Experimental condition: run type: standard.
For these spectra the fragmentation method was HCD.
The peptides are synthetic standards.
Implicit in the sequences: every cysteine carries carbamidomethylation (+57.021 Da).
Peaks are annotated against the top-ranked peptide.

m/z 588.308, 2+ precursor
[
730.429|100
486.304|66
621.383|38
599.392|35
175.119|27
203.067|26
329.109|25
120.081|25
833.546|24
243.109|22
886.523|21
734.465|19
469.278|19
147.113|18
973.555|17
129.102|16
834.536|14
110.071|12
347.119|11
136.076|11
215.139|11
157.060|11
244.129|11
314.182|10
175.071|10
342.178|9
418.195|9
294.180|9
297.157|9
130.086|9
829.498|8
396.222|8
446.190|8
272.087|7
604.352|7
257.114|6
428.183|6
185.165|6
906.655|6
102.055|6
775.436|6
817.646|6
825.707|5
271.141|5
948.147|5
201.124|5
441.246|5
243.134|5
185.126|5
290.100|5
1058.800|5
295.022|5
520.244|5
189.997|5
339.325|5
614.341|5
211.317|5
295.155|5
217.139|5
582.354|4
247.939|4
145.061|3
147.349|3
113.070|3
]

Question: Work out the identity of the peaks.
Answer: 145.061 (SG internal) | 175.071 (a2) | 175.119 (y1) | 203.067 (b2) | 215.139 (TL internal) | 244.129 (SGV internal) | 272.087 (b3-H2O) | 290.100 (b3) | 329.109 (b4-H2O) | 347.119 (b4) | 418.195 (a5) | 428.183 (b5-H2O) | 446.190 (b5) | 469.278 (y4-NH3) | 486.304 (y4) | 582.354 (y5-NH3) | 599.392 (y5) | 730.429 (y6) | 829.498 (y7) | 886.523 (y8) | 973.555 (y9)

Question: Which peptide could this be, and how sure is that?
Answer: SDSGVMLPTLR
Estimated confidence: 99%

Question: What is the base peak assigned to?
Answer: The peak at m/z 730.429 belongs to y6, i.e. the last 6 residues (MLPTLR), charge 1+.

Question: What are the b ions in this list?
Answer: b2, b3, b4 and b5.

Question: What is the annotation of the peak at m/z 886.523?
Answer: You are looking at y8 at m/z 886.523, which corresponds to the last 8 residues (GVMLPTLR), charge 1+.